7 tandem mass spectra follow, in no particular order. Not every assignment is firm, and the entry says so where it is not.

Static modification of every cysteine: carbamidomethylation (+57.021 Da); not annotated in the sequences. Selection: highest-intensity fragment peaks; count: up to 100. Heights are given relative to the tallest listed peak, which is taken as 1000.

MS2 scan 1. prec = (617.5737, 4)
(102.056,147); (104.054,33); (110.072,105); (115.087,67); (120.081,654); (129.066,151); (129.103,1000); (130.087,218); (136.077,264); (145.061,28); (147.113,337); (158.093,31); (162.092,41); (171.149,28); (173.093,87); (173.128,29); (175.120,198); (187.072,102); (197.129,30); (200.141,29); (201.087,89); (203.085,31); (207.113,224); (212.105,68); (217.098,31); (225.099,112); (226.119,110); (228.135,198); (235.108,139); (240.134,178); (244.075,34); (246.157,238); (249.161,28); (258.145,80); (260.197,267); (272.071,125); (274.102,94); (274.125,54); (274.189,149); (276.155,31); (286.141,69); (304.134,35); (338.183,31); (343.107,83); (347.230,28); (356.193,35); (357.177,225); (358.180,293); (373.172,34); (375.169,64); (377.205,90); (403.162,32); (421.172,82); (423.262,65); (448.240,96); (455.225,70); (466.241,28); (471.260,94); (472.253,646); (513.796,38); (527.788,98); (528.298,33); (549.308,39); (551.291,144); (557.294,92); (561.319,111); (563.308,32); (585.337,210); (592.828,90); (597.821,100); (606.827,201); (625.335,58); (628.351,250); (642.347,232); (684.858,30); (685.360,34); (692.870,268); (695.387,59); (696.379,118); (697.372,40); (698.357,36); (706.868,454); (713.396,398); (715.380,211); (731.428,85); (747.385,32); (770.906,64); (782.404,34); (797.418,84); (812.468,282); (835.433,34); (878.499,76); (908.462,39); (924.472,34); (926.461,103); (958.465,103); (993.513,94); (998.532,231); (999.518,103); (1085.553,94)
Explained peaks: 102.056 [E immonium], 104.054 [M immonium], 129.103 [y1-H2O], 130.087 [y1-NH3], 136.077 [Y immonium], 147.113 [y1], 260.197 [y2], 304.134 [int(TAM)], 375.169 [int(TAMA)], 377.205 [b6++], 423.262 [y3], 455.225 [y8-NH3++], 527.788 [b9++], 528.298 [b4], 557.294 [b15+++], 563.308 [b10++], 597.821 [b11-H2O++], 606.827 [b11++], 625.335 [y5], 642.347 [b12++], 696.379 [y6], 698.357 [b13-NH3++], 706.868 [b13++], 770.906 [b14++], 797.418 [y7], 835.433 [b15++], 908.462 [y8-H2O], 924.472 [b8-NH3], 926.461 [y8]
Call: RQSRPQSTIASAEKETAMAYIK via the M+1 peak
Probability correct: 0.99

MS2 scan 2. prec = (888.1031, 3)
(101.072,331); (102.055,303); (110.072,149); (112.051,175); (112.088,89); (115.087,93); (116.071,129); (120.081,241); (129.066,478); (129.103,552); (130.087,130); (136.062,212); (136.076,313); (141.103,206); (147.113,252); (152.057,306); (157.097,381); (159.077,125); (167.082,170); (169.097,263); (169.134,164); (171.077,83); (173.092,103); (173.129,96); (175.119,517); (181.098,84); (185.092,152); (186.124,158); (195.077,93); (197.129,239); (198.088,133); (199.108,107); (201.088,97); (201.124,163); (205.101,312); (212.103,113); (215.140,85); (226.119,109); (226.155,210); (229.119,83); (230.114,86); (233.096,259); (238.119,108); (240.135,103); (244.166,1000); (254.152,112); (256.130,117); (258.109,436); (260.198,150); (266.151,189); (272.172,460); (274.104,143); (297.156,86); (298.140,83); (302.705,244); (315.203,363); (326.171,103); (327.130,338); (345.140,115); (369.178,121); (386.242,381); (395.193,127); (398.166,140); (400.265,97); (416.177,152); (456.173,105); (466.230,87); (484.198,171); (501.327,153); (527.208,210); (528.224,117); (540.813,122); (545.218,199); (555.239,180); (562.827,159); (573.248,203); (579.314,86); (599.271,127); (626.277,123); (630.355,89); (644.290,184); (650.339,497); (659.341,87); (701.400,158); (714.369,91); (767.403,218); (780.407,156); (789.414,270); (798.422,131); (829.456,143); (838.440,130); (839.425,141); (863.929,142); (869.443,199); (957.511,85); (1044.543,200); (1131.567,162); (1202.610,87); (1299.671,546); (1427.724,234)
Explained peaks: 101.072 [a2], 102.055 [E immonium], 112.088 [R-NH3 immonium], 129.066 [b2], 175.119 [y1], 226.119 [int(GAP)], 230.114 [a3], 238.119 [int(PAS-H2O)], 240.135 [int(APA)], 256.130 [int(PAS)], 258.109 [b3], 272.172 [y2], 297.156 [int(GAPA)], 326.171 [int(PVE)], 400.265 [y3], 630.355 [y5], 650.339 [y12++], 701.400 [y6], 714.369 [y14++], 829.456 [y7], 957.511 [y8], 1044.543 [y9], 1131.567 [y10], 1202.610 [y11], 1299.671 [y12], 1427.724 [y14]
Call: GAEIS[Phospho]PVEASLVGAPASSQQAETKPR via the M+2 peak
Probability correct: 0.80
Could also be: GAEISPVEAS[Phospho]LVGAPASSQQAETKPR via the M+2 peak (prob. 0.15)
The doubt is over which residue is modified.

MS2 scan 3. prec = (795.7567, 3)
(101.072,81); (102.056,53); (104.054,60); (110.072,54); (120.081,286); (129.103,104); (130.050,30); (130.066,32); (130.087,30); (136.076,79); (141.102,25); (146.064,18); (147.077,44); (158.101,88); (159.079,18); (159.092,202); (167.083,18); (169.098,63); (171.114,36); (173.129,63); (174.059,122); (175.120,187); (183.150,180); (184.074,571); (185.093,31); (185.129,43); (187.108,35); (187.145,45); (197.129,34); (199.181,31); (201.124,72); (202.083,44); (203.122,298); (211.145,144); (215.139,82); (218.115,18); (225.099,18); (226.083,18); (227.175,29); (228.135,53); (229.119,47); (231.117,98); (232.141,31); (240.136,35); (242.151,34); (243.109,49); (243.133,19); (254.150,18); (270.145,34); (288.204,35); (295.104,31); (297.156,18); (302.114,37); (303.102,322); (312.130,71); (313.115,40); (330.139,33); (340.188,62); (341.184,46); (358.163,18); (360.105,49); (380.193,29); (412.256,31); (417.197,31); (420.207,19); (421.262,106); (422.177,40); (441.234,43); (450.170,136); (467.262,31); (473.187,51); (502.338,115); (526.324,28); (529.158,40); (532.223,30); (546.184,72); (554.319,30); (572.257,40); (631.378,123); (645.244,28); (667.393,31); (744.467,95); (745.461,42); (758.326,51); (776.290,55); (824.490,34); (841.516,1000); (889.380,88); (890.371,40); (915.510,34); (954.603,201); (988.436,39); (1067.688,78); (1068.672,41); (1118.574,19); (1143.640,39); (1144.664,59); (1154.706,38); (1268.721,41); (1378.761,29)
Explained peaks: 101.072 [Q immonium], 102.056 [E immonium], 104.054 [M immonium], 159.092 [W immonium], 175.120 [y1], 203.122 [a2], 231.117 [b2], 288.204 [y2], 312.130 [int(QNS-H2O)], 330.139 [int(QNS)], 340.188 [int(PLE)], 358.163 [int(EDL)], 360.105 [int(DED)], 412.256 [y7-H2O++], 417.197 [b3], 421.262 [y7++], 441.234 [int(PLET)], 473.187 [int(DEDL)], 502.338 [y4], 532.223 [b4], 546.184 [int(WDED)], 554.319 [int(PLETL)], 631.378 [y5], 744.467 [y6], 776.290 [b6], 824.490 [y7-NH3], 841.516 [y7], 889.380 [b7], 954.603 [y8], 988.436 [b8], 1067.688 [y9], 1154.706 [y10]
Call: MVWDEDLVQNSLLPLETLIR via the M+1 peak
Probability correct: 0.90

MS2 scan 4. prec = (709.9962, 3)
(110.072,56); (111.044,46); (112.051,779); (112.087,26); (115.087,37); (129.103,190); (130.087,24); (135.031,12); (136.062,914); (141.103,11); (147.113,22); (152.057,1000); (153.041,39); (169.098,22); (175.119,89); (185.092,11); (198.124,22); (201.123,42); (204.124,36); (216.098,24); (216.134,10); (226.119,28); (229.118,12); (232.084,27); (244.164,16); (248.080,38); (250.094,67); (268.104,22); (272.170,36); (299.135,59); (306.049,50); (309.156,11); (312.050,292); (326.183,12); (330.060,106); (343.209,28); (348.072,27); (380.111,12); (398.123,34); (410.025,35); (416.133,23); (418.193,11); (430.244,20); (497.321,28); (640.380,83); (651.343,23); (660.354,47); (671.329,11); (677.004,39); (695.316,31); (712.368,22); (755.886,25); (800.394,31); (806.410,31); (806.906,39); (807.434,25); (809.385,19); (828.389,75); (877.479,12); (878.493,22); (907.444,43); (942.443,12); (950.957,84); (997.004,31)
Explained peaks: 112.087 [R-NH3 immonium], 175.119 [y1], 198.124 [b2-H2O], 216.134 [b2], 272.170 [y5++], 326.183 [y3-NH3], 343.209 [y3], 418.193 [b4], 430.244 [y4], 640.380 [y6], 677.004 [p-H3PO4+++], 695.316 [b14-H3PO4++], 712.368 [y14-H3PO4++], 755.886 [y15-H3PO4++], 800.394 [b16-H3PO4++], 806.410 [y16-H3PO4++], 806.906 [y16-H3PO4++ isotope], 877.479 [y9-H3PO4], 907.444 [y18-H3PO4++], 950.957 [y19-H3PO4++]
Call: KSSDTSSSSERPAS[Phospho]PLSPAR via the M+1 peak
Probability correct: 0.80

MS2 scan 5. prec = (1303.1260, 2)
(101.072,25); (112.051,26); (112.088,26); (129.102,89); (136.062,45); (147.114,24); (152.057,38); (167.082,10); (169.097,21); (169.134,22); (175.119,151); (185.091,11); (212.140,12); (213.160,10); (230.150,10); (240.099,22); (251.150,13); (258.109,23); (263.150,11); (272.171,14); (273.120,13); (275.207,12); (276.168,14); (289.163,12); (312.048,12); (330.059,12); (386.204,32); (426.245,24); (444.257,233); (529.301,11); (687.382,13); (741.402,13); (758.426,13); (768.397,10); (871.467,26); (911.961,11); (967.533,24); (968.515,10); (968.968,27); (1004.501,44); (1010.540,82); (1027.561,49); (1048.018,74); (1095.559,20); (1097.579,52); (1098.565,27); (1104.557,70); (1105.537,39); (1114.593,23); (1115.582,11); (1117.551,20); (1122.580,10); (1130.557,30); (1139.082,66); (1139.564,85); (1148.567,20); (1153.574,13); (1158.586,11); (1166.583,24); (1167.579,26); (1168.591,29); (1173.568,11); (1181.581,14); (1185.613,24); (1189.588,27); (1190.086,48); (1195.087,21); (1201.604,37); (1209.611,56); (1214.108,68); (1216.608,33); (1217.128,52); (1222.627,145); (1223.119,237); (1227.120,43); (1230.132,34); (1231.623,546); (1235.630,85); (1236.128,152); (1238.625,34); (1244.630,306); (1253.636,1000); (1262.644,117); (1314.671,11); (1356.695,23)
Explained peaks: 112.088 [R-NH3 immonium], 167.082 [int(SP-H2O)], 169.097 [int(PA)], 175.119 [y1], 185.091 [int(SP)], 212.140 [b2-H2O], 230.150 [b2], 273.120 [int(SAN)], 276.168 [y2], 386.204 [int(ISAN)], 426.245 [y4-H2O], 444.257 [y4], 687.382 [y6], 741.402 [y7-NH3], 758.426 [y7], 911.961 [y18++], 968.968 [y19++], 1004.501 [y20++], 1010.540 [y10-NH3], 1027.561 [y10], 1048.018 [y21++], 1095.559 [y22-H2O++], 1097.579 [y11-NH3], 1104.557 [y22++], 1114.593 [y11], 1139.082 [y23-H3PO4++], 1166.583 [b24-H3PO4++], 1168.591 [y12-NH3], 1185.613 [y12], 1189.588 [y24-H3PO4++], 1190.086 [y24-H3PO4++ isotope], 1253.636 [p-H3PO4++], 1356.695 [y14-NH3]
Call: KTS[Phospho]ISANTSNFSTASPATASRPATR via the M+1 peak
Probability correct: 0.90
Could also be: KTSIS[Phospho]ANTSNFSTASPATASRPATR via the M+1 peak (prob. 0.05)
The doubt is over which residue is modified.

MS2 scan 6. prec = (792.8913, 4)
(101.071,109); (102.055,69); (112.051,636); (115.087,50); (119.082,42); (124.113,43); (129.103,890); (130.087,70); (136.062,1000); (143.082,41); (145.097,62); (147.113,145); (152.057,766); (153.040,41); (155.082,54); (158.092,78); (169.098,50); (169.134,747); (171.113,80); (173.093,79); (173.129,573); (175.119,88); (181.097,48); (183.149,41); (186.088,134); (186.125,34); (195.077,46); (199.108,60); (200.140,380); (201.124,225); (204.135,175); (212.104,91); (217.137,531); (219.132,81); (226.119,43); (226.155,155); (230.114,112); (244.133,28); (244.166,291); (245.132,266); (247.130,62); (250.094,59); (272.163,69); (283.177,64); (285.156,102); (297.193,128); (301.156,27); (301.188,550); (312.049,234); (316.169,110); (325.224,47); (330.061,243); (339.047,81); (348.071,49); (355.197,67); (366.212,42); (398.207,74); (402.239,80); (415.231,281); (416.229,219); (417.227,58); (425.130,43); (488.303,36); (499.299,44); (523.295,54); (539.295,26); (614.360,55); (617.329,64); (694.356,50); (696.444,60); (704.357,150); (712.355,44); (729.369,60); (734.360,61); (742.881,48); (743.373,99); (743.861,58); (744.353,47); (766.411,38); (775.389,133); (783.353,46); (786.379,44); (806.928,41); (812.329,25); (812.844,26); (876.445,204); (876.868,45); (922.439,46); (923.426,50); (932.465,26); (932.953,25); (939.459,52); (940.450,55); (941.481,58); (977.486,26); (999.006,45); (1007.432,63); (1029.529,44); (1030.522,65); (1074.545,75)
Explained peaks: 101.071 [Q immonium], 102.055 [E immonium], 129.103 [y1-H2O], 130.087 [y1-NH3], 147.113 [y1], 173.129 [a2], 186.125 [y2-H2O], 201.124 [b2], 204.135 [y2], 244.166 [a3], 272.163 [b3], 283.177 [y3-H2O], 297.193 [int(AKP)], 301.188 [y3], 402.239 [y4], 488.303 [b10-H3PO4++], 539.295 [int(PKAQN)], 617.329 [y6], 694.356 [y14++], 696.444 [b7], 704.357 [y7], 729.369 [b14-H3PO4++], 775.389 [y8], 806.928 [y16++], 876.445 [y9], 923.426 [y26+++], 941.481 [b18-H3PO4++], 977.486 [y10], 999.006 [y20-H3PO4++], 1074.545 [y11]
Call: TVAKPAKS[Phospho]PITAET[Phospho]PKAQNPTTASSQTPGK via the M+1 peak
Probability correct: 0.75
Could also be: TVAKPAKS[Phospho]PIT[Phospho]AETPKAQNPTTASSQTPGK via the M+1 peak (prob. 0.20)
The doubt is over which residue is modified.

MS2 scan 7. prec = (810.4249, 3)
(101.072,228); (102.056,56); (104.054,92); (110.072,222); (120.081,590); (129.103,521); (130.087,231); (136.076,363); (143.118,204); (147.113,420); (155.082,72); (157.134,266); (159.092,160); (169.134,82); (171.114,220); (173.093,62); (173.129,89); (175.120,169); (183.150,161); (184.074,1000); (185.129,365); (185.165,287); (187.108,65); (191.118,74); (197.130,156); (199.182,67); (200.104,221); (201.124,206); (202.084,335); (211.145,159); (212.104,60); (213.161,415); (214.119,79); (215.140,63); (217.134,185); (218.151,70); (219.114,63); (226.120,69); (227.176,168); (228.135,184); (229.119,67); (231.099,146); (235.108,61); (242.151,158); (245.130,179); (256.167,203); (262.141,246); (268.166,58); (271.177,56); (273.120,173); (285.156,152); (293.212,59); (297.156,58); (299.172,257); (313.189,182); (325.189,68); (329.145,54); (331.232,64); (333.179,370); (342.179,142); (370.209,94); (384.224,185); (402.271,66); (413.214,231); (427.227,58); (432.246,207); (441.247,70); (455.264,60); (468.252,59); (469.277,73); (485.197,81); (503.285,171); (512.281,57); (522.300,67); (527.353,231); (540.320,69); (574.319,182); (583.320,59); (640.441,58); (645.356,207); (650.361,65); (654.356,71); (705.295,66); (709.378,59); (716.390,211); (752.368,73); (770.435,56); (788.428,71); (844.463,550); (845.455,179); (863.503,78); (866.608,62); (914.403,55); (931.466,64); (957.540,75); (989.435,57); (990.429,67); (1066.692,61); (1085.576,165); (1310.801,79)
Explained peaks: 102.056 [E immonium], 104.054 [M immonium], 129.103 [y1-H2O], 130.087 [y1-NH3], 147.113 [y1], 184.074 [b2-H2O], 200.104 [int(AGA)], 202.084 [b2], 214.119 [int(AAA)], 228.135 [int(AVG)], 242.151 [int(AGI)], 262.141 [y2], 273.120 [b3], 285.156 [int(VGAG)], 299.172 [int(AVGA)], 313.189 [int(AGIA)], 333.179 [y3], 432.246 [y4], 485.197 [b5-H2O], 503.285 [y5], 574.319 [y6], 645.356 [y7], 705.295 [b7], 716.390 [y8], 844.463 [y10], 914.403 [b10-H2O], 957.540 [y11], 989.435 [b11], 1085.576 [y13]
Call: SNATEMAVGAGIAVAGALGAAAAAVADK via the M+1 peak
Probability correct: 0.99

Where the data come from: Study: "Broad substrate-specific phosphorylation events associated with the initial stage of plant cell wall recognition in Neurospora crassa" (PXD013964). The sample was taken from Neurospora crassa. Proteins were digested with trypsin. The mass spectrometer used for acquisition was Q Exactive.